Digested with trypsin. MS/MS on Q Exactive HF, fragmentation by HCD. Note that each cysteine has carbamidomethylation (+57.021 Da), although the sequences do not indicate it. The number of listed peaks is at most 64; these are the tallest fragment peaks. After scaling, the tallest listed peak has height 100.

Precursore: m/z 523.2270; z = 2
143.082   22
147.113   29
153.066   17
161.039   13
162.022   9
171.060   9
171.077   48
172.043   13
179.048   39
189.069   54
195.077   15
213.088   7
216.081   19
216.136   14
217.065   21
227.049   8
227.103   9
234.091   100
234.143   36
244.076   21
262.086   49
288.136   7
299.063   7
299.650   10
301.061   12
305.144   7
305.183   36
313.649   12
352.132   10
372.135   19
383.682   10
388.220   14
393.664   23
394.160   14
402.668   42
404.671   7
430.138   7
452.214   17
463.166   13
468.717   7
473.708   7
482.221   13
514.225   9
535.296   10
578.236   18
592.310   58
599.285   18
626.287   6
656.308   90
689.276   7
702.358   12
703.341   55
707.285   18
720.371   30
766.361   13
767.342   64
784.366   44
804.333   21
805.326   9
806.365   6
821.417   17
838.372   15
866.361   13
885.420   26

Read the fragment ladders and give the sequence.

The precursor, m/z 523.2270 with charge state 2+, has neutral mass 1044.439 Da.

The y series is read from the C-terminus and starts from water plus a proton (19.018):
y1 147.113: +128.095 = K
y2 234.143: +87.030 = S
y3 305.183: +71.040 = A
y4 452.214: +147.031 = M(+15.99)
y5 599.285: +147.071 = F
y6 656.308: +57.023 = G
y7 784.366: +128.058 = Q
y8 885.420: +101.054 = T
The gap from the last y ion to the whole peptide (MH+) is 160.03, which corresponds to C(+57.02)

Peptide match CTQGFM[+15.9949]ASK; calc. mass 1044.437 Da.

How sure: 0.99
Assigned peaks: 147.113 is y1; 216.136 is y2-H2O; 234.091 is a2; 234.143 is y2; 244.076 is b2-H2O; 262.086 is b2; 305.183 is y3; 352.132 is int. GFM[+15.9949]; 372.135 is b3-H2O; 383.682 is y7-H2O^2; 388.220 is y4-CH4SO; 430.138 is b4-NH3; 452.214 is y4; 514.225 is precursor-H2O^2; 592.310 is y6-CH4SO; 599.285 is y5; 656.308 is y6; 720.371 is y7-CH4SO; 766.361 is y7-H2O; 767.342 is y7-NH3; 784.366 is y7; 821.417 is y8-CH4SO; 885.420 is y8